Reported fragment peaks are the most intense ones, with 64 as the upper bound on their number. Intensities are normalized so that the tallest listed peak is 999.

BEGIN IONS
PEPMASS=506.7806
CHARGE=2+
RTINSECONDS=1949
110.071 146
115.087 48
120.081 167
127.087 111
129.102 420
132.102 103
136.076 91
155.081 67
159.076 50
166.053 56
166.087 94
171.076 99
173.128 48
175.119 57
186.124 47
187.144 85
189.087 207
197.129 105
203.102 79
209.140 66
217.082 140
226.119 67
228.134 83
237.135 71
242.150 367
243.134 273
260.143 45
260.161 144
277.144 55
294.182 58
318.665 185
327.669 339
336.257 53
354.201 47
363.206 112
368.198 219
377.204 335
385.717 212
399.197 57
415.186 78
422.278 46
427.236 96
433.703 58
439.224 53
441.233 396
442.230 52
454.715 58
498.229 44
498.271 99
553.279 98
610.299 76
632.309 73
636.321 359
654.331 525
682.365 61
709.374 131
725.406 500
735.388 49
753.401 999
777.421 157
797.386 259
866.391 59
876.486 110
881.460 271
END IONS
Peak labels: y1 (132.102), y2 (260.161), b5 (553.279), b5++ (277.144), b6 (654.331), b6++ (327.669), b7 (753.401), b7++ (377.204), b8 (881.460), b8++ (441.233), y2-H2O (242.150), y2-NH3 (243.134), b6-H2O (636.321), b6-H2O++ (318.665), b7-H2O (735.388), b7-H2O++ (368.198), a7 (725.406), prec-NH3++ (498.271), ST-H2O internal (171.076), ST internal (189.087), VQ internal (228.134), imm H (110.071)
Proposed sequence: HRSTATVQI
Match probability: 0.95
Error: +0.5 ppm
Backbone bonds with an ion: 4 of 8
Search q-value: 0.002
Species: Homo sapiens
Precursor neutral mass: 1011.547 Da
Residues the ladder does not order: H1-A5

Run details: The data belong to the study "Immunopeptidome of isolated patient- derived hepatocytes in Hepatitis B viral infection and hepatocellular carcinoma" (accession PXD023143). Derived from Homo sapiens. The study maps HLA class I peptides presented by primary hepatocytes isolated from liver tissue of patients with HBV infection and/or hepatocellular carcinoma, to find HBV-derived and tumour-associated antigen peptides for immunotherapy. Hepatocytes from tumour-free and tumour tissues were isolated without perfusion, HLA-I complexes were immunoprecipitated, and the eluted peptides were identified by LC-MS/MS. Conditions of this sample: extract: HLA-I bound peptides (immunoprecipitation). The experiment did not involve protease digestion of the sample. Instrument: Orbitrap Fusion Lumos, HCD.